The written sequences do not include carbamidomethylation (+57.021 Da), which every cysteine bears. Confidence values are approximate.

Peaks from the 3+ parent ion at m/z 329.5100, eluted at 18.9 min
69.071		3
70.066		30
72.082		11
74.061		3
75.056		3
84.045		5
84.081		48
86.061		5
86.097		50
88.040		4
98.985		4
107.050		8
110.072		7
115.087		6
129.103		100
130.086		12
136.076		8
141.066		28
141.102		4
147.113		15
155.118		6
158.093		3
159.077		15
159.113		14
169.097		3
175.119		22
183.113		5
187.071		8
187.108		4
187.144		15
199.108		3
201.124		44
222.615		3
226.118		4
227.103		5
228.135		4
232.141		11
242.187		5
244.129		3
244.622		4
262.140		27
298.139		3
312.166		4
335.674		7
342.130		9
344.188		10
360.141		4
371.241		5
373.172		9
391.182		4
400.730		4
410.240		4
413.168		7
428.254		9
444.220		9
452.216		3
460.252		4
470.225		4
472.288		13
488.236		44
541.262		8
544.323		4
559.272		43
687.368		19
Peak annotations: 147.113 = y1 +K, 74.061 = y1^2, 262.140 = y2 +D, 391.182 = y3 +E, 488.236 = y4 +P, 244.622 = y4^2, 559.272 = y5 +A, 687.368 = y6 +K, 344.188 = y6^2, 400.730 = y7^2 +I, 187.071 = b2 +AD, 428.254 = b4 +IK, 129.103 = y1-H2O, 130.086 = y1-NH3, 244.129 = y2-H2O, 373.172 = y3-H2O, 470.225 = y4-H2O, 541.262 = y5-H2O, 335.674 = y6-NH3^2, 410.240 = b4-H2O, 159.077 = a2, 141.102 = int(AP-CO), 169.097 = int(AP), 199.108 = int(PE-CO), 227.103 = int(PE), 242.187 = int(IK), 298.139 = int(APE), 342.130 = int(PED), 413.168 = int(APED), 70.066 = P immonium, 84.045 = E-H2O immonium, 84.081 = K-NH3 immonium, 86.097 = L/I immonium, 88.040 = D immonium
Peptide: ADIKAPEDK
Chance of being right: 0.99
Not ruled out: none close
Precursor error: +0.1 ppm
Matched intensity: 67%
Backbone bonds with an ion: 7 of 8
Neutral mass: 985.508 Da

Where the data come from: The sample was obtained from Mus musculus. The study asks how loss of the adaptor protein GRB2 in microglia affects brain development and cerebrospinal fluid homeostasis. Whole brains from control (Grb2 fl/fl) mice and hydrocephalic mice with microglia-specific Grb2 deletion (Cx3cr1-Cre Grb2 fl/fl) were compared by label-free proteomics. Conditions of this sample: material: whole brain; genotype: wild type (Grb2 fl/fl control). Proteins were digested with trypsin. Recorded with HCD fragmentation (instrument: Q Exactive Plus).